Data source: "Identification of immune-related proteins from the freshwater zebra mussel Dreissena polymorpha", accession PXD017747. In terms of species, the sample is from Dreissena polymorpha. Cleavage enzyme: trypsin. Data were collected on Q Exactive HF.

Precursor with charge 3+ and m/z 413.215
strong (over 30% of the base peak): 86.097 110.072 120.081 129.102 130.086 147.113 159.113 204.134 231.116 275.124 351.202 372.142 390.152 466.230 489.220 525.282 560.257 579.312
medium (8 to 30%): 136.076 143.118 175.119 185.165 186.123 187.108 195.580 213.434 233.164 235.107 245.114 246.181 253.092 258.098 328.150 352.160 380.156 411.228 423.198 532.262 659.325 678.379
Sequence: HHDVAVLDFGK
Est. probability: 99%
Elemental formula: C56H84N16O16
Intensity explained: 75%
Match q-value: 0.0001
Source protein: Peptidase S1 domain-containing protein (DPMN_149688, A0A9D4FGA7)
Protein's organism: Dreissena polymorpha
Order taken from the database: none
Marked peaks: 86.097 immonium L/I, 110.072 immonium H, 120.081 immonium F, 129.102 y1-H2O, 130.086 y1-NH3, 147.113 y1, 186.123 y2-H2O, 187.108 y2-NH3, 195.580 b3(2+), 204.134 y2, 245.114 b4(2+), 253.092 internal HD, 275.124 b2, 351.202 y3, 352.160 internal HDV, 372.142 b3-H2O, 390.152 b3, 423.198 internal HDVA, 466.230 y4, 489.220 b4, 532.262 a5, 560.257 b5, 579.312 y5, 659.325 b6, 678.379 y6